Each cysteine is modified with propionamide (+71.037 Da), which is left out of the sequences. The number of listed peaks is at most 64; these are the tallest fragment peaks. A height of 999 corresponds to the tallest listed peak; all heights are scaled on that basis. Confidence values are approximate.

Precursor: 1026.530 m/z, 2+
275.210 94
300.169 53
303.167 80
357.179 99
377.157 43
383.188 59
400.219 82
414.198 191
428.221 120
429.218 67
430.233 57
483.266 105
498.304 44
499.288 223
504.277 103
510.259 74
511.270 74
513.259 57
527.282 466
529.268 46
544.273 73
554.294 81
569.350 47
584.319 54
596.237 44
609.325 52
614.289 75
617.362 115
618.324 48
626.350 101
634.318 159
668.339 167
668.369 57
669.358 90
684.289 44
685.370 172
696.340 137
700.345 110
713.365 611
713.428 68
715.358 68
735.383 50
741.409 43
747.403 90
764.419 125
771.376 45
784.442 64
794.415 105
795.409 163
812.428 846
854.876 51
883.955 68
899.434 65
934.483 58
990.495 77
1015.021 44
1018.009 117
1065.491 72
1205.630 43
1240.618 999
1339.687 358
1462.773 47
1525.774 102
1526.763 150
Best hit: VADQLWVPDTYFLNDKK (99%)
Modifications: none; Formula: C96H142N22O28; Bond coverage: 8 of 16; Observed mass: 2051.045 Da; Residues the ladder does not order: V1-D3, P8-F12, N14-D15
Fragment ions: 275.210 y2 | 300.169 internal LW | 357.179 internal DQL | 414.198 b4 | 499.288 a5 | 504.277 y4 | 510.259 b5-NH3 | 527.282 b5 | 617.362 y5 | 685.370 a6 | 696.340 b6-NH3 | 713.365 b6 | 747.403 y6-NH3 | 794.415 b7-H2O | 795.409 b7-NH3 | 812.428 b7 | 883.955 y14++ | 1018.009 prec-NH3++ | 1240.618 y10 | 1339.687 y11 | 1525.774 y12

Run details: The sample was prepared from Homo sapiens. Recorded for this sample: material: cerebral cortex; clinical group: Alzheimer disease; extract: sarkosyl-insoluble fraction. Digest: trypsin. Spectrometer: timsTOF Pro.